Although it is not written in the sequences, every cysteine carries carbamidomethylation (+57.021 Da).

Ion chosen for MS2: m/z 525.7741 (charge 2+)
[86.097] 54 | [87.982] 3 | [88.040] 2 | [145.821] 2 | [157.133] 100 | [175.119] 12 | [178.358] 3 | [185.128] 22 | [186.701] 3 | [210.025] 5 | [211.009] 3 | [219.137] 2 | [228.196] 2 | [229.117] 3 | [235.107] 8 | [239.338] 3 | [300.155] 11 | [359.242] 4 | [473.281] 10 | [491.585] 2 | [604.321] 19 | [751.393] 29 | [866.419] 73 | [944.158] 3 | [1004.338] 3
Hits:
- AIDFMNALR [99%]
Mods: none
Elemental formula: C46H75N13O13S
Calculated monoisotopic mass: 1049.5328 Da
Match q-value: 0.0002
Measured neutral mass: 1049.534 Da
Residues whose order the peaks leave open: A1-I2, A7-L8
Ions assigned: 86.10 = imm(L/I) | 88.04 = imm(D) | 157.13 = a2 | 175.12 = y1 | 185.13 = b2 | 229.12 = internal-ID | 300.16 = b3 | 359.24 = y3 | 473.28 = y4 | 604.32 = y5 | 751.39 = y6 | 866.42 = y7

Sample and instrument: Organisms in this study: Leishmania tarentolae and Trypanosoma cruzi cruzi. Protease for the digest: trypsin. Acquired on Q Exactive.